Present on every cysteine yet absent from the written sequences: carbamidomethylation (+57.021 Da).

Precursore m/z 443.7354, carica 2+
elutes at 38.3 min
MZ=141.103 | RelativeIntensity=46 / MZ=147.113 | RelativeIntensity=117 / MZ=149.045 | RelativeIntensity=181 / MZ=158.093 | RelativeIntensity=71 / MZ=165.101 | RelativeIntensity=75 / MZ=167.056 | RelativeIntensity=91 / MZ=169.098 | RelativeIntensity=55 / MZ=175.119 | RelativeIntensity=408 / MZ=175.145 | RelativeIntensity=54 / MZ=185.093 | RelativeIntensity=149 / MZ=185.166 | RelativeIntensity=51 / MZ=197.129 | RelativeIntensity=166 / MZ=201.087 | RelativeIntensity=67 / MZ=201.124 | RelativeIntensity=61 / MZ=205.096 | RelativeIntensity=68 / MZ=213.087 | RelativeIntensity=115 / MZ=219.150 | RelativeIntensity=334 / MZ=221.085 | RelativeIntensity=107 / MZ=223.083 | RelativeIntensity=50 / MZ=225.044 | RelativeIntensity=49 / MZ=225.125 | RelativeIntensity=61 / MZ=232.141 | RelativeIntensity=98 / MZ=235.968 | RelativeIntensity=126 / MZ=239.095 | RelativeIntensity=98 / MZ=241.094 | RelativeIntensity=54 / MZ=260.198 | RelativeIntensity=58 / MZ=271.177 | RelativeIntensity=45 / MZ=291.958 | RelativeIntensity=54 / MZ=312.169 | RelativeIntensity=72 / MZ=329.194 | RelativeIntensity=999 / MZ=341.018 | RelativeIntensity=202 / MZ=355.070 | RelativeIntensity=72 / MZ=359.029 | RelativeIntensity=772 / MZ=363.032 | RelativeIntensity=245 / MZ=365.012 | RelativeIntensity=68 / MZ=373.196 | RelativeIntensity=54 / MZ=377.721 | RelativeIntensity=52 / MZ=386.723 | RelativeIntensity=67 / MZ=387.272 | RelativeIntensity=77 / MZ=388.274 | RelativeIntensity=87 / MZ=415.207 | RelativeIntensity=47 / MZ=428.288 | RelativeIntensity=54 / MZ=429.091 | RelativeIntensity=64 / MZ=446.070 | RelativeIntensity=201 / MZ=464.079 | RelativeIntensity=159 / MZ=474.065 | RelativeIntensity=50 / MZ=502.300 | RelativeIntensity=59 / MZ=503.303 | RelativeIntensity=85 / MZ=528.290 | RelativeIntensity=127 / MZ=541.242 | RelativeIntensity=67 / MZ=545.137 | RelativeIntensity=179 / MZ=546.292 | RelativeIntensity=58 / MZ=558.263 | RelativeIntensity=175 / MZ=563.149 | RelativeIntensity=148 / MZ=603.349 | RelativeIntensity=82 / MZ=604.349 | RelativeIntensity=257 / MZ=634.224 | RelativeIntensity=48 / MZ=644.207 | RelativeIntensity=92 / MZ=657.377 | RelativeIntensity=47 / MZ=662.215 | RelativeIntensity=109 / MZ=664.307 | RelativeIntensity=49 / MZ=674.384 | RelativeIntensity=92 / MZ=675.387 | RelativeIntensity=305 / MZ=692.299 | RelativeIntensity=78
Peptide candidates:
#1 DPATDVLR [90%]
Modified residues: none; Elemental formula: C37H63N11O14; Precursor mass error: +0.7 ppm; Species: Chlamydomonas reinhardtii; Observed mass: 885.456 Da; Residues whose order the peaks leave open: D1-P2, V6-L7
Assignments:
- y1, 175.119
- a2, 185.093
- b2, 213.087
- y6, 674.384
- y5, 603.349
- y3, 387.272
- y1-NH3, 158.093
- y4, 502.300
- y2-NH3, 271.177

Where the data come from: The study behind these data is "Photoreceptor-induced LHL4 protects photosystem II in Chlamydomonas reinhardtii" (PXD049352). This sample is of Chlamydomonas reinhardtii origin. Enzyme used for proteolysis: trypsin. These spectra were measured on Orbitrap Exploris 480.